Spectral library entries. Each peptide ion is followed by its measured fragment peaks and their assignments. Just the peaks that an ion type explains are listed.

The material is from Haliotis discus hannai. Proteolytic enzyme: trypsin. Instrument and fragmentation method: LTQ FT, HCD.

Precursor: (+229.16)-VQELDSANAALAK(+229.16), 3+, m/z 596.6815
158.0922;72 (int(AN-CO)),
159.0763;71 (int(SA)),
186.0871;161 (int(AN)),
230.1700;788 (whole tag),
257.1243;59 (int(ANA)),
273.1186;60 (int(SAN)),
329.2382;160 (b1),
376.2753;801 (y1),
447.3124;1000 (y2),
457.2963;203 (b2),
560.3964;508 (y3),
586.3397;576 (b3),
631.4336;330 (y4),
699.4232;266 (b4),
814.4496;446 (b5),
883.4714;220 (b6-H2O),
901.4811;199 (b6),
954.5063;67 (b7-H2O),
972.5181;172 (b7)
Reliability: 99%